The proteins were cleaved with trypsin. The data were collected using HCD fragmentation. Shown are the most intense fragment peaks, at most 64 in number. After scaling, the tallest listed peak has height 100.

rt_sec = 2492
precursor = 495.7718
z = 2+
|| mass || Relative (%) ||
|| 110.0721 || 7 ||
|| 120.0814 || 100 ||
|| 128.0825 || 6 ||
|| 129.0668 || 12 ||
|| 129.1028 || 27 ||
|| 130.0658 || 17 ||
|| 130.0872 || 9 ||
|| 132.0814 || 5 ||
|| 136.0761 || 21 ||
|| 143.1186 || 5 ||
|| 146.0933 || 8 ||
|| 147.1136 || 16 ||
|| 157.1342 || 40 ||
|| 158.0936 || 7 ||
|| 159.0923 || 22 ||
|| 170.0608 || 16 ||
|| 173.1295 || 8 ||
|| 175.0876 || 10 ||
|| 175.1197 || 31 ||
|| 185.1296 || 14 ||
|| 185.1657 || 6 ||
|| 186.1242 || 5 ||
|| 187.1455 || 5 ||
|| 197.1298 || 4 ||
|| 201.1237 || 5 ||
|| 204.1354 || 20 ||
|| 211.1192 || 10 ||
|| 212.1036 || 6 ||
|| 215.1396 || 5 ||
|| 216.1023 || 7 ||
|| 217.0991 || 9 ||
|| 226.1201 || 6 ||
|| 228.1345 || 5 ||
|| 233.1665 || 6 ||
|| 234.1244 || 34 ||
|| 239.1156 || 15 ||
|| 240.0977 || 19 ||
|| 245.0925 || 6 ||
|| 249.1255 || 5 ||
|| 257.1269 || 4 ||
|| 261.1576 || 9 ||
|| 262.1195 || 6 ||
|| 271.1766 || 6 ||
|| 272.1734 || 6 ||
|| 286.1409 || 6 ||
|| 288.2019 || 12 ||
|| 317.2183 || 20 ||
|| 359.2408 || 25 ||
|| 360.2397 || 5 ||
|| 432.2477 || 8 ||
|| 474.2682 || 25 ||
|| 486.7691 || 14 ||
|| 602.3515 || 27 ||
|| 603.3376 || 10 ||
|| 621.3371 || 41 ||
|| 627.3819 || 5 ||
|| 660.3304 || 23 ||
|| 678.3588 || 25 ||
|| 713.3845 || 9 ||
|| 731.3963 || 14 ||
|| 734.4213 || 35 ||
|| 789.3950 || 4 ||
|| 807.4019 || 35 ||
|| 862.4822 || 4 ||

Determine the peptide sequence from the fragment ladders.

The precursor at m/z 495.7718 with charge 2+ has a neutral mass of 989.529 Da.

y series, reading in from the C-terminus, initial value water plus a proton (19.018):
y1 175.1197: +156.1019 = R
y2 288.2019: +113.0822 = L/I
y3 359.2408: +71.0389 = A
y4 474.2682: +115.0274 = D
y5 621.3371: +147.0689 = F
y6 734.4213: +113.0842 = L/I
y7 862.4822: +128.0609 = Q
From the last y ion to the intact peptide (MH+): 128.05 = Q

Result: QQLFDALR, 989.529 Da (calculated). Note that the steps do not separate L from I.

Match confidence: 0.99
Fragment ions: 120.0814: imm F; 158.0936: y1-NH3; 175.1197: y1; 239.1156: b2-H2O; 240.0977: b2-NH3; 257.1269: b2; 271.1766: y2-NH3; 288.2019: y2; 359.2408: y3; 474.2682: y4; 486.7691: prec-H2O(2+); 621.3371: y5; 734.4213: y6; 862.4822: y7